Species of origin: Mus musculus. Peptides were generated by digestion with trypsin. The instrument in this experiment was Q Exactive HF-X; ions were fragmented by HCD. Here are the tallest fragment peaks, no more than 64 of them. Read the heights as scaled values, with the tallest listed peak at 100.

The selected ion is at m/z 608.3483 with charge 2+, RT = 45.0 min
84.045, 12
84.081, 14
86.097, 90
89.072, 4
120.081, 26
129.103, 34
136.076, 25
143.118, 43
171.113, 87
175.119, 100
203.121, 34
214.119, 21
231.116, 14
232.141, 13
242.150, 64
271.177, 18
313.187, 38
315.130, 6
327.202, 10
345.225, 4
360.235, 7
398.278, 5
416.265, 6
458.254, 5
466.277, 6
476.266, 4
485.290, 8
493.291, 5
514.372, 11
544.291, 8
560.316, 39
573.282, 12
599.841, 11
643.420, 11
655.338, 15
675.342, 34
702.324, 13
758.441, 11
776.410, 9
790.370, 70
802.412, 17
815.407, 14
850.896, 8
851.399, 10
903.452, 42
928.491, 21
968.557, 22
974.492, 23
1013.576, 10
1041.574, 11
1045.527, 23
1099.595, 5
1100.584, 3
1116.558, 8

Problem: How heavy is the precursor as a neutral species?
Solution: 1214.682 Da, obtained as 2 × (m/z − 1.00728).

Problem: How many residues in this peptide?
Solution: The peptide has 10 residues.

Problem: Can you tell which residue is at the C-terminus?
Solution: Arginine (R)

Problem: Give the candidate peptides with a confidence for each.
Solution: VMARDELILR, probability 0.99

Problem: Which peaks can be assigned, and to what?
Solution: y1 = 175.119; y4 = 514.372; y5 = 643.420; y6 = 758.441; y8^2+ = 493.291; b2 = 231.116; b4 = 458.254; b5 = 573.282; b6 = 702.324; b7 = 815.407; b8 = 928.491; b9 = 1041.574; y2-NH3 = 271.177; y8-NH3 = 968.557; y9-NH3 = 1099.595; a2 = 203.121; a9 = 1013.576; immonium E-H2O = 84.045; immonium L/I = 86.097

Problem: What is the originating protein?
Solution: Pre-mRNA-splicing regulator WTAP (Wtap, Q9ER69), residues 20 to 29.

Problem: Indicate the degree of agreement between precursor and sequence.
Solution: The error is +1.2 ppm relative to the theoretical m/z of 608.3475.

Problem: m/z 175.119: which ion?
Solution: m/z 175.119 is labelled y1, which refers to the last residue (R), charge 1+.